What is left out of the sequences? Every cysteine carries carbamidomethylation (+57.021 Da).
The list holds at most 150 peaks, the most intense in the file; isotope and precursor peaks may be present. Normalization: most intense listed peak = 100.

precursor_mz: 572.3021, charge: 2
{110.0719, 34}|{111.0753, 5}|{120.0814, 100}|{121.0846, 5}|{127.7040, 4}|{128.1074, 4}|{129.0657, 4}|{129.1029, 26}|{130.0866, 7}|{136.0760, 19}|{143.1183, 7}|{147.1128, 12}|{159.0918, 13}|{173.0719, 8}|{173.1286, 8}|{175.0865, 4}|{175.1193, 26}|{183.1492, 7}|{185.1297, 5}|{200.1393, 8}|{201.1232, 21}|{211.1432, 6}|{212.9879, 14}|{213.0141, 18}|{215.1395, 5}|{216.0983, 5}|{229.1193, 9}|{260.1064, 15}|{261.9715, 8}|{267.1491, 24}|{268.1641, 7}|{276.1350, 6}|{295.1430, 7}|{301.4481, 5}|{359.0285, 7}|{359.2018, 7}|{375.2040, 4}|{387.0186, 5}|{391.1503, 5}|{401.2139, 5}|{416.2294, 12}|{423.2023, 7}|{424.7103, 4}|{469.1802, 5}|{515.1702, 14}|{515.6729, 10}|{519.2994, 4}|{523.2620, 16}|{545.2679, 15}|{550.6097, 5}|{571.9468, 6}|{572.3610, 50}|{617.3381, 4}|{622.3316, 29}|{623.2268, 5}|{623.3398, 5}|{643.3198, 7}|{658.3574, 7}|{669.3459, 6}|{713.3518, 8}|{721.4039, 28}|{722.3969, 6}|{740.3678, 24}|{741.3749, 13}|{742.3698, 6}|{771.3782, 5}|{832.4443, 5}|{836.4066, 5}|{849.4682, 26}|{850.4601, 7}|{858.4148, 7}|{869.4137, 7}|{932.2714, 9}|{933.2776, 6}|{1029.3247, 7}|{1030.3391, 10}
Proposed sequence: FFQVVSNFR, probability 99%
Calculated mass: 1142.5873 Da | Mass error: +2.1 ppm | Explained intensity: 34% | Measured neutral mass: 1142.590 Da | Order not shown by the fragments: S6-F8
Peak assignments: 120.0814 imm(F); 622.3316 y5; 721.4039 y6; 849.4682 y7; 175.1193 y1; 267.1491 a2; 523.2620 y4; 416.2294 y7-H2O++; 423.2023 b3; 295.1430 b2; 832.4443 y7-NH3; 623.3398 y5 iso1; 121.0846 imm(F) iso1; 375.2040 int. FQV

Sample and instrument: Sample from Danio rerio. Conditions of this sample: material: gastrointestinal tract. The peptides result from digestion with trypsin. The instrument in this experiment was Q Exactive HF; ions were fragmented by HCD.